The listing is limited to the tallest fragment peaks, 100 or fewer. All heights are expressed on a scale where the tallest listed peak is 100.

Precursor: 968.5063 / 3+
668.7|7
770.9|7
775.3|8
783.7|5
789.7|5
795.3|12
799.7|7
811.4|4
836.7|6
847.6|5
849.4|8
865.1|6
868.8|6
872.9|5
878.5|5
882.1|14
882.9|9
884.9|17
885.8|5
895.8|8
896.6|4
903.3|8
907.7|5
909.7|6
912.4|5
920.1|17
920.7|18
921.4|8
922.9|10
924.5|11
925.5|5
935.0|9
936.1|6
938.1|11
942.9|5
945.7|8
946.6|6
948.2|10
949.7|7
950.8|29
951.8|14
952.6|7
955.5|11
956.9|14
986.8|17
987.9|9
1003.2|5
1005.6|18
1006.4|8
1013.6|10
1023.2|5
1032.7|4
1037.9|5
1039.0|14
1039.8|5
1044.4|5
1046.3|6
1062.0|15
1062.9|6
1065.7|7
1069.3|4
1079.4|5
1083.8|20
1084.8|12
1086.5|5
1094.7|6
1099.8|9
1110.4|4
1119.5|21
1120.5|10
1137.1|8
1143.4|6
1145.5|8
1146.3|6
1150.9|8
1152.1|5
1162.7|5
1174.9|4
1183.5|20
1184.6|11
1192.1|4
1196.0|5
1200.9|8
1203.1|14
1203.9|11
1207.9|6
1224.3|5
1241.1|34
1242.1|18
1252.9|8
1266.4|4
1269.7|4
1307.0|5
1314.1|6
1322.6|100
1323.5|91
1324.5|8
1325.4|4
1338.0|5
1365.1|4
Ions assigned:
882.1,y23+++
884.9,y15++
903.3,b17++
920.1,y16++
1062.0,y19++
1119.5,b10-NH3 or y20++
1183.5,y21++
1241.1,y22++
1322.6,y23++
Peptide matches:
#1 FIYDQDLAVAAVGSLQILPDYHWLR (very strong, 99%)
Mods: none
Calculated mass: 2902.5018 Da
Precursor mass error: -1.6 ppm
Intensity explained: 24%
Precursor neutral mass: 2902.497 Da

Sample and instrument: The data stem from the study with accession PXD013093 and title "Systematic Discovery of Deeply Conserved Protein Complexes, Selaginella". The sample material stems from Selaginella moellendorffii. The sample: run type: fraction series; material: green tissue; extract: native protein extract, size exclusion chromatography; fraction: SEC fraction 04. Digestion: trypsin. Instrument for these spectra: Orbitrap Fusion Lumos. Expect fragment mass errors of up to 0.5 m/z.